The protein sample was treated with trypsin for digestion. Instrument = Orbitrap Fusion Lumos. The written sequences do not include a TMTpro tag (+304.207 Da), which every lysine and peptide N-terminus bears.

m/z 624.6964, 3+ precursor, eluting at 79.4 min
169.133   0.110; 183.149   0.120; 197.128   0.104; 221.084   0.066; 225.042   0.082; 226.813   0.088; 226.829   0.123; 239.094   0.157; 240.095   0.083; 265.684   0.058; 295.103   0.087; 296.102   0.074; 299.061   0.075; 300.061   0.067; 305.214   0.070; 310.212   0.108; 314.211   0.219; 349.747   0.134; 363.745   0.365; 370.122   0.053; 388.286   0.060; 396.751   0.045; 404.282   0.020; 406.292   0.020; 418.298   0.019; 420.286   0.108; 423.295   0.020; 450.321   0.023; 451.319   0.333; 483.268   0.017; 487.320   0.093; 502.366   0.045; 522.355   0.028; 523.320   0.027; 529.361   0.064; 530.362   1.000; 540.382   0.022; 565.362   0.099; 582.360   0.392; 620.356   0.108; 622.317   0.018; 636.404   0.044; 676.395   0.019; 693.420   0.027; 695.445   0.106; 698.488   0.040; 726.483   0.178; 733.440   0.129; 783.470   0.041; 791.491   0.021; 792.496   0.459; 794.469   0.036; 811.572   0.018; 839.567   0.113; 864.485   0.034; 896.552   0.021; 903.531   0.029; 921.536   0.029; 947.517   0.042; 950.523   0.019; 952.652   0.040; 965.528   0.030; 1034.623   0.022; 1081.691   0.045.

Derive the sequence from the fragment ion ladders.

In neutral form, the 3+ precursor at m/z 624.6964 has a mass of 1871.067 Da.

Series: y; read from: C-terminus; start: water plus a proton (19.018):
y1 451.319: +432.301 = K(+304.21)
y2 565.362: +114.043 = N
y3 693.420: +128.058 = Q
y4 794.469: +101.049 = T
MH+ exceeds the last y ion by 1077.61, corresponding to a gap, not read here

b-ion series, N-terminus onward, starting at 1.007 (a proton):
b1 404.282: +403.275 = V with the terminal +304.21
b3 620.356: +216.074 = perhaps C + L/I, or D + T, or E + S (order unknown)
b4 733.440: +113.084 = L/I
b5 864.485: +131.045 = M
b6 965.528: +101.043 = T

From b 965.528, y 794.469 and the neutral mass: 113.08 = L/I

Reading, N- to C-terminus: V<216.074>LMTLTQNK (unresolved stretches are given as masses). Any L could be I.

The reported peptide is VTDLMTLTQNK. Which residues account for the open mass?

TD weighs 216.075, for the gap of 216.074.
Total: 1871.068 Da calculated, 1871.067 Da from the precursor.

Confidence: firm
Peak identities: y1 (451.319), b4 (733.440), b3 (620.356), y2 (565.362), b2-H2O (487.320), whole tag (305.214), b6-H2O (947.517), y4 (794.469), b5 (864.485), b6 (965.528), y3 (693.420), b1 (404.282), y3-NH3 (676.395)